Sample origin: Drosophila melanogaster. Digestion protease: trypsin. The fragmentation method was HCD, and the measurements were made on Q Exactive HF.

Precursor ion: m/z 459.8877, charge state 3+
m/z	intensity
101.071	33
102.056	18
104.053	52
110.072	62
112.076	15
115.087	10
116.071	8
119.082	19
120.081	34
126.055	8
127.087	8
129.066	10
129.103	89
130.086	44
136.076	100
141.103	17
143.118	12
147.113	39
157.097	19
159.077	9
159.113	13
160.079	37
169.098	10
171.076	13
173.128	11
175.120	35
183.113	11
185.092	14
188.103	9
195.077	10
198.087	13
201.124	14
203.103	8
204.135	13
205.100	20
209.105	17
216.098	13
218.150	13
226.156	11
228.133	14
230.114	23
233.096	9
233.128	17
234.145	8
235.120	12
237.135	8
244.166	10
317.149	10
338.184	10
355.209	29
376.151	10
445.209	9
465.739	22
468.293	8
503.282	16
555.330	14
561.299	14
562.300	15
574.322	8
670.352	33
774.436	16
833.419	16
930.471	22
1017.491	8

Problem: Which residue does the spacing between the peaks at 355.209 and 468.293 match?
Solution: Measured gap 113.084 versus residue mass 113.084: a match to leucine or isoleucine (L/I).

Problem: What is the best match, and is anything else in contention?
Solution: MTQSPYDSLHAK
Estimated confidence: confident

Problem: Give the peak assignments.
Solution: y1 at 147.113, y2 at 218.150, y3 at 355.209, y4 at 468.293, y5 at 555.330, y6 at 670.352, y7 at 833.419, y8 at 930.471, y8(2+) at 465.739, y9 at 1017.491, b2 at 233.096, y1-H2O at 129.103, y1-NH3 at 130.086, y2-NH3 at 201.124, y3-NH3 at 338.184, a2 at 205.100, internal SP-CO at 157.097, internal SP at 185.092, internal QS-CO at 188.103, internal QS-H2O at 198.087, internal HA at 209.105, internal QS at 216.098, internal TQ at 230.114, internal TQS at 317.149, internal PYD at 376.151, Imm-Q at 101.071, Imm-M at 104.053, Imm-H at 110.072, Imm-Y at 136.076

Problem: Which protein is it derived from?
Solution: Probable phosphorylase b kinase regulatory subunit alpha (CG7766, Q9W391), residues 104 to 115; it is shared, with other genes numbering 2.

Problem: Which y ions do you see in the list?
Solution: y1, y2, y3, y4, y5, y6, y7, y8 and y9.

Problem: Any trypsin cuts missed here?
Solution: No missed cleavages.